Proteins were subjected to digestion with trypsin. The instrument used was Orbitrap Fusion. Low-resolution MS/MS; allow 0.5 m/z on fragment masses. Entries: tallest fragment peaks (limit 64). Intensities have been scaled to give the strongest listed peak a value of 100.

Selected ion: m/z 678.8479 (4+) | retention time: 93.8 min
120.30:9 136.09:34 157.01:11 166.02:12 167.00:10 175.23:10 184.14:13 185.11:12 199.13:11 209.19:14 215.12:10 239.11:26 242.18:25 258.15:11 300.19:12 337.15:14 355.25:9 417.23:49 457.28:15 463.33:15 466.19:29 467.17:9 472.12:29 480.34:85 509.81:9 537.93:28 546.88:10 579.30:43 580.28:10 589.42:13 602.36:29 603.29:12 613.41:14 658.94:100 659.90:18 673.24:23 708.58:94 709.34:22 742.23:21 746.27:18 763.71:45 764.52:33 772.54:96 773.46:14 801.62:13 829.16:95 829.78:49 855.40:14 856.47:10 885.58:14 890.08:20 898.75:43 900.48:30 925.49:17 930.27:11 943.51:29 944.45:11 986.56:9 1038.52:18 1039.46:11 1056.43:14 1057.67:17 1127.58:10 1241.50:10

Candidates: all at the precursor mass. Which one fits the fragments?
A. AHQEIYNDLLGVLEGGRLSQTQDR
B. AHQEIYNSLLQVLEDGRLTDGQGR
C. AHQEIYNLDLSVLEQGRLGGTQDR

Chosen: B (AHQEIYNSLLQVLEDGRLTDGQGR).

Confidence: confident
Matched peaks:
* 658.94 = y(12)++
* 772.54 = y(14)++
* 829.16 = y(15)++
* 708.58 = y(13)++
* 480.34 = y(9)++
* 417.23 = y(4)
* 579.30 = b(5)
* 136.09 = immonium Y
* 943.51 = b(8)
* 602.36 = y(11)++
* 466.19 = b(4)
* 537.93 = y(10)++
* 742.23 = b(6)
* 746.27 = y(7) or b(13)-H2O++
* 1038.52 = b(9)-H2O
* 925.49 = b(8)-H2O
* 337.15 = b(3)
* 885.58 = y(16)++
* 209.19 = b(2) or y(4)++
* 1056.43 = b(9) or y(10)-H2O
* 944.45 = b(8) 13C
* 580.28 = b(5) 13C
* 175.23 = y(1)
* 215.12 = y(2)-NH3
* 467.17 = b(4) 13C